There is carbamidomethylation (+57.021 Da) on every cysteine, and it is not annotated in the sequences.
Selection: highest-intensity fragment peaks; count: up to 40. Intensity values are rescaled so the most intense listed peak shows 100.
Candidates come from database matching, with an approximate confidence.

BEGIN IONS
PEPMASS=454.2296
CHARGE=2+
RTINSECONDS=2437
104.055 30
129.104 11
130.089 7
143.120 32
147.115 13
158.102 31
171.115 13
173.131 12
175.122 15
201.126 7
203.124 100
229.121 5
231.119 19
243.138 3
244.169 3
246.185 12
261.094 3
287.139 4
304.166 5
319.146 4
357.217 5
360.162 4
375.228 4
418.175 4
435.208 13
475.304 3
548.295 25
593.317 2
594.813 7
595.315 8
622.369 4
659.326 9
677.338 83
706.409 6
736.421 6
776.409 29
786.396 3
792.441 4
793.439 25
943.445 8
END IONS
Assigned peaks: 175.122 [y1 +R]; 304.166 [y2 +E]; 435.208 [y3 +M]; 548.295 [y4 +L]; 677.338 [y5 +E]; 776.409 [y6 +V]; 231.119 [b2 +MV]; 360.162 [b3 +E]; 287.139 [y2-NH3]; 659.326 [y5-H2O]; 203.124 [a2]; 201.126 [internal-VE-CO]; 229.121 [internal-VE]; 243.138 [internal-EL]; 261.094 [internal-ME]; 104.055 [immonium M]
Peptide: MVELMER
How sure: high
Alternatives: none
Mods: none; Formula: C37H66N10O12S2; Monoisotopic mass: 906.4303 Da; Share of listed intensity explained: 61%; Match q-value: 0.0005; Taxon: Brochothrix thermosphacta; Order not shown by the fragments: none

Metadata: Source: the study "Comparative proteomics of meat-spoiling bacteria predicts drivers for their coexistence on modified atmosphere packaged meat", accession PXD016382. Sample conditions: material: bacterial cells; medium: meat simulation medium; time: exponential growth phase. The sample was digested using trypsin. Instrument used: Q Exactive HF-X. Fragmentation used: HCD.